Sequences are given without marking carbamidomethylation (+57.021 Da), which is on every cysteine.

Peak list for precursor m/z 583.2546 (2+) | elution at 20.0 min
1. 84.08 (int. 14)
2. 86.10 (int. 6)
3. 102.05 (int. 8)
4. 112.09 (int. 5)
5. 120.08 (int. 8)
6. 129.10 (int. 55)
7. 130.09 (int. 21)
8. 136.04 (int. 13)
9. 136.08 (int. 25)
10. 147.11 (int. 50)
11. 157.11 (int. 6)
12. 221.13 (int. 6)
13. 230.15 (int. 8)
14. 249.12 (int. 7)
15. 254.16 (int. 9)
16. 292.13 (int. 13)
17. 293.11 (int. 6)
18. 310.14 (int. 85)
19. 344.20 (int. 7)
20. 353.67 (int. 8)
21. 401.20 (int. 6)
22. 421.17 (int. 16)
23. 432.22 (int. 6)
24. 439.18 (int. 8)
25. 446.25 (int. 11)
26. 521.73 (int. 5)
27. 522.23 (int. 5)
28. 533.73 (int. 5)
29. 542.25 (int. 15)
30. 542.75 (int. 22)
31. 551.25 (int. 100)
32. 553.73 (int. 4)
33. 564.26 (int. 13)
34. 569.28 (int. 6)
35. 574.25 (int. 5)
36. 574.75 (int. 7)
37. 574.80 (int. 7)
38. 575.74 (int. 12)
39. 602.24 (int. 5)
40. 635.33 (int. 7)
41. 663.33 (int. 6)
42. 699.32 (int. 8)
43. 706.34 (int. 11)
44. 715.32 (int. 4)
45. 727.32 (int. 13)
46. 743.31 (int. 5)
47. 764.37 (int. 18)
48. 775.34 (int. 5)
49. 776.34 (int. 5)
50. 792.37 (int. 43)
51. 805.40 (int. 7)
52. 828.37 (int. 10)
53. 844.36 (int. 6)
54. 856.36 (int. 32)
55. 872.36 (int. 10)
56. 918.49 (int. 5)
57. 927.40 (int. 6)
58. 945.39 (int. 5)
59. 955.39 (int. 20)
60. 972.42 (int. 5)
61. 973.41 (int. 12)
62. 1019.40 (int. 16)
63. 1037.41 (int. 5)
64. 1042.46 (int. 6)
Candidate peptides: {"RPM(+15.99)YYEM(+31.99)K": "strong"}
Mass error: +0.2 ppm
Precursor neutral mass: 1164.495 Da
Ion assignments: 84.08 = imm(K-NH3), 102.05 = imm(E), 112.09 = imm(R-NH3), 129.10 = y1-H2O, 130.09 = y1-NH3, 136.08 = imm(Y), 147.11 = y1, 254.16 = b2, 292.13 = y2-H2O, 293.11 = y2-NH3, 310.14 = y2, 401.20 = b3, 421.17 = y3-H2O, 439.18 = y3, 551.25 = precursor-CH4SO 2+, 564.26 = b4, 574.25 = precursor-H2O 2+, 574.75 = precursor-H2O 2+ iso1, 602.24 = y4, 663.33 = b5-CH4SO, 699.32 = a5, 727.32 = b5, 792.37 = b6-CH4SO, 828.37 = a6, 856.36 = b6, 955.39 = b7-CH4SO, 1019.40 = b7

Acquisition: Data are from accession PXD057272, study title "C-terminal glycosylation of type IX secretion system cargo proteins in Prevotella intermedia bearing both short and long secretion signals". The sample material stems from Prevotella intermedia ATCC 25611 = DSM 20706. Sample details: strain: ATCC 25611; medium: brain-heart infusion and tryptic soy broth with hemin, vitamin K and cysteine; time: 24 h growth. Digest: trypsin. Spectrometer: Orbitrap Fusion Lumos.